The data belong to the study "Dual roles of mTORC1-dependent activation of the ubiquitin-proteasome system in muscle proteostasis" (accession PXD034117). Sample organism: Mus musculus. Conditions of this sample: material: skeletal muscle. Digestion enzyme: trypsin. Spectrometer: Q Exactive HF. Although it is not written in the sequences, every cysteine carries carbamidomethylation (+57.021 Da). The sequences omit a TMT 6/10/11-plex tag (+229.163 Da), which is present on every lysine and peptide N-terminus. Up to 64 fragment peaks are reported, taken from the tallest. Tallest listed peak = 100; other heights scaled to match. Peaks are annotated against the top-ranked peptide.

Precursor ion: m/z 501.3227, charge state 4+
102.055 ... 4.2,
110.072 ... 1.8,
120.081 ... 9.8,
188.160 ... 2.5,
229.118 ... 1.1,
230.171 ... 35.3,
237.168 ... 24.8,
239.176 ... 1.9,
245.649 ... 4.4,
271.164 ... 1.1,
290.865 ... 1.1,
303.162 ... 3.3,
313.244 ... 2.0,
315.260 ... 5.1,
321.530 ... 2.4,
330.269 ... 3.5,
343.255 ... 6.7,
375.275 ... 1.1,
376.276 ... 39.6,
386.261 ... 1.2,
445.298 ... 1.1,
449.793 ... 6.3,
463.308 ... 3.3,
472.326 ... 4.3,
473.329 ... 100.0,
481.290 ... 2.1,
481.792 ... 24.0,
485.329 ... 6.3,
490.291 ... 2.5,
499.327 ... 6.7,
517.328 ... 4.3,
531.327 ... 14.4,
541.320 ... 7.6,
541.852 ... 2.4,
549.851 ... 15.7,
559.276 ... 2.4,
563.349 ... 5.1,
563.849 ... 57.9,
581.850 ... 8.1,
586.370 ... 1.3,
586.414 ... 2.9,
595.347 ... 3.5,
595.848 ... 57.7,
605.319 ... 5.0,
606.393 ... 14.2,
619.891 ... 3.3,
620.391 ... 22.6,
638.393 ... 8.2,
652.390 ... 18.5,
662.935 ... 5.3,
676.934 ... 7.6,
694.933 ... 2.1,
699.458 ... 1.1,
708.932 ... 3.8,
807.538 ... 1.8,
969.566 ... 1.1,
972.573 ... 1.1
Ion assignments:
mz,ion
102.055,imm(E)
229.118,internal VE
230.171,tag ion
237.168,y2^2
315.260,a1
343.255,b1
376.276,y1
473.329,y2
481.792,b4^2
490.291,b2
531.327,b5^2
541.320,b3-CH4SO
586.414,y3
595.848,b6^2
605.319,b3
652.390,b7^2
699.458,internal KVEL
708.932,b8^2
Call: LM[Oxidation]DKVELLLPK
Estimated confidence: very high, 99%
Competing matches: n/a
Molecular formula: C84[13C]12H167N16[15N]3O23S
Monoisotopic mass: 2001.2517 Da
Precursor mass error: +5.0 ppm
Intensity explained: 60%
Bond coverage: 10 of 10
From protein: Mitochondrial pyruvate carrier 2 (Mpc2, Q9D023)
Protein positions: 16-26
Species: Mus musculus
Residues whose order the peaks leave open: none